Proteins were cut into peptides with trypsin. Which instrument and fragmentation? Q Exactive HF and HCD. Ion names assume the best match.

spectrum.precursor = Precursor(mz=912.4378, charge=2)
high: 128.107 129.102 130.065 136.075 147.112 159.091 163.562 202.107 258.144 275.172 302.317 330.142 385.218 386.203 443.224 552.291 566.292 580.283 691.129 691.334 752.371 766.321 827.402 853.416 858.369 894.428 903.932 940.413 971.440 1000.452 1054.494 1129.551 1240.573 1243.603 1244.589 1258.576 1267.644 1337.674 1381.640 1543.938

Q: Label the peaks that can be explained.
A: y1 +K (147.11), y2 +Q (275.17), y4 +YQ (566.29), y5 +W (752.37), y6 +T (853.42), y8 +YL (1129.55), y9 +N(deam) (1244.59), y10 +H (1381.64), y10(2+) (691.33), b4 (330.14), b5 +I (443.22), b6 +H (580.28), b8 +N(deam)Y (858.37), b9 +L (971.44), b11 +TW (1258.58), y1-18 (129.10), y2-17 (258.14), y3-18 (385.22), y3-17 (386.20), b10-18 (1054.49), b11-18 (1240.57), p-17(2+) (903.93), immonium Y (136.08), immonium W (159.09)

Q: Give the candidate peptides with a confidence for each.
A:
  ASGNIHN(deam)YLTWYQQK: firm

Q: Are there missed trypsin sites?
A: Missed cleavages: none.

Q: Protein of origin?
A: LC protein (LC, A0A0C6EL31), residues 45 to 59.

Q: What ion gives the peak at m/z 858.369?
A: The m/z 858.369 peak is b8, meaning the first 8 residues (ASGNIHNY), charge 1+.

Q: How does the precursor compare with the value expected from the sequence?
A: Referenced to the computed m/z of 912.4392, the error is -1.5 ppm.